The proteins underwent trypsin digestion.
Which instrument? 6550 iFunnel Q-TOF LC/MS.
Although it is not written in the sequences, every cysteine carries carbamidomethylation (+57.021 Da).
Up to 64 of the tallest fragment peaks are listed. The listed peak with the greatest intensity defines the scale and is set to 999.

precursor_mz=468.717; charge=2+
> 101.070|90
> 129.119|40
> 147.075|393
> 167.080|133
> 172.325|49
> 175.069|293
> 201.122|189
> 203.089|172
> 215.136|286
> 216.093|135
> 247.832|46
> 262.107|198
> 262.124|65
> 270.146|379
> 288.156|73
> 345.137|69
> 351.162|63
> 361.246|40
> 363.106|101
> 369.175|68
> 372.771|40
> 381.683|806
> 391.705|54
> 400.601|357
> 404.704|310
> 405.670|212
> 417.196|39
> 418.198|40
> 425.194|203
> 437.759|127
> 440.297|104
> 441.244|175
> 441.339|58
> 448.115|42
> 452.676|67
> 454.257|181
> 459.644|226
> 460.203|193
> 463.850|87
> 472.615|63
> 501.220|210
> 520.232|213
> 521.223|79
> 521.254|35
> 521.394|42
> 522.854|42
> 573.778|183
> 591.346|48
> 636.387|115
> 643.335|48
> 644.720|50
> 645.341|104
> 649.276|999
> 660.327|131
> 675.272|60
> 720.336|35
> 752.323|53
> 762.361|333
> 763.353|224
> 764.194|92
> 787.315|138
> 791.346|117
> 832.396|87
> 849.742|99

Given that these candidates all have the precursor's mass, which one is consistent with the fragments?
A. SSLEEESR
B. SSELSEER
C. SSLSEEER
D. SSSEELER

Result: A, SSLEEESR. Tally of matched b and y ions: 9 for A, 6 for B, 6 for C and 5 for D.

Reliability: fairly high
Peak annotations:
m/z 147.08: a2
m/z 175.07: b2
m/z 201.12: int. SL
m/z 270.15: b3-H2O
m/z 288.16: b3
m/z 381.68: y6(2+)
m/z 417.20: b4
m/z 425.19: y7(2+)
m/z 460.20: prec-NH3(2+)
m/z 501.22: int. LEEE
m/z 520.23: y4
m/z 649.28: y5
m/z 675.27: b6
m/z 762.36: y6